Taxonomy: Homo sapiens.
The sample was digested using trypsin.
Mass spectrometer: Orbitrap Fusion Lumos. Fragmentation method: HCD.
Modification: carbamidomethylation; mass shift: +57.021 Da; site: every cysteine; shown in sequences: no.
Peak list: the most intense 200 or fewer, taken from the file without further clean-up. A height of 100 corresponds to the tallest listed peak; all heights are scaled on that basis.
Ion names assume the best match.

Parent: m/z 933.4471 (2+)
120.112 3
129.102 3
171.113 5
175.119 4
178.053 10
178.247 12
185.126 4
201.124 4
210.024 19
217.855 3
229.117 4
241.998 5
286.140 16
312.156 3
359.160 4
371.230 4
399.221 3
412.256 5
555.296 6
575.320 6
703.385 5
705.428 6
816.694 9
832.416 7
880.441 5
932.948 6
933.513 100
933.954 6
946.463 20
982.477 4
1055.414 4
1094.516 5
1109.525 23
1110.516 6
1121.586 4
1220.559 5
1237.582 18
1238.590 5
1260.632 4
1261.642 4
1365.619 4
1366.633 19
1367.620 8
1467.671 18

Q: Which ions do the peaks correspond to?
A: 185.126 is y1 | 412.256 is y4 | 575.320 is y5 | 703.385 is y6 | 832.416 is y7 | 946.463 is y8 | 1109.525 is y9 | 1237.582 is y10 | 1366.633 is y11 | 1467.671 is y12 | 171.113 is b2 | 286.140 is b3 | 399.221 is b4 | 1220.559 is y10-17 | 371.230 is a4 | 201.124 is int(DL-28) | 229.117 is int(DL) | 1238.590 is y10 M+1

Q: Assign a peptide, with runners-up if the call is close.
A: VADLTEQYNEQYGAVR(+10.01) - 99%

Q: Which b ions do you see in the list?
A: b2, b3 and b4.

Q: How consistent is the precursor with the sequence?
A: The calculated value is m/z 933.4488, and the resulting error is -1.8 ppm.

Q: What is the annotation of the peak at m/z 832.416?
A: mz=832.416; ion=y7; description=the last 7 residues (EQYGAVR), charge 1+

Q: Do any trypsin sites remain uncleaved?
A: Missed sites: 0.